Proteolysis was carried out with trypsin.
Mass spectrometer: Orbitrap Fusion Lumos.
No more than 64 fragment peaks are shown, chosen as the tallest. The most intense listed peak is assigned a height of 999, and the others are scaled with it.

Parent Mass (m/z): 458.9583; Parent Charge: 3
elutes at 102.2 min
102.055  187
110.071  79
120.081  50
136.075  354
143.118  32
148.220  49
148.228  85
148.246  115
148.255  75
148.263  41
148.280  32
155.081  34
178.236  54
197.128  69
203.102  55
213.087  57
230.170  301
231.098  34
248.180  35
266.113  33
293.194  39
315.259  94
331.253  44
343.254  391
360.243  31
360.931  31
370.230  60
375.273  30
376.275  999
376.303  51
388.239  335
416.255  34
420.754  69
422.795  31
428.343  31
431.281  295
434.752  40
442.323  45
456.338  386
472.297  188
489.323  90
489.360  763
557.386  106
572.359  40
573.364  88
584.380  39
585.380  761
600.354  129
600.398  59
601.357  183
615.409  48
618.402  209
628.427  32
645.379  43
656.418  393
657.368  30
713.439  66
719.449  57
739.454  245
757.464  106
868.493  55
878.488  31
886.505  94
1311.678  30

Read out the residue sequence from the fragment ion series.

Precursor m/z = 458.9583, charge = 3+, neutral mass = 1373.853 Da.

Series: y; read from: C-terminus; start: water plus a proton (19.018):
y1 376.275: +357.257 = K(+229.16)
y2 489.360: +113.085 = L/I
y3 618.402: +129.042 = E
y4 719.449: +101.047 = T
Step from the final y ion to the whole peptide (MH+): 655.41 = residues left unassigned

Here is the b series, read from the N-terminus and starting from a proton (1.007):
b1 343.254: +342.247 = L/I with the terminal +229.16
b2 456.338: +113.084 = L/I
b3 585.380: +129.042 = E
b4 656.418: +71.038 = A
b5 757.464: +101.046 = T
b6 886.505: +129.041 = E
From: last b ion; to: whole peptide (MH+ - H2O); difference: 470.34 = perhaps K(+229.16) + L/I (order unknown)

The matching peptide is (tmt)-LLEATELK(tmt); 1373.854 Da is its calculated mass. The mass differences alone cannot distinguish L from I.

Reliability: 0.99
Ions assigned: 102.055: imm(E) | 203.102: internal TE-CO | 213.087: internal TE-H2O | 230.170: intact tag | 231.098: internal TE | 315.259: a1 | 343.254: b1 | 376.275: y1 | 428.343: a2 | 456.338: b2 | 489.360: y2 | 557.386: a3 | 585.380: b3 | 618.402: y3 | 628.427: a4 | 656.418: b4 | 719.449: y4 | 739.454: b5-H2O | 757.464: b5 | 868.493: b6-H2O | 886.505: b6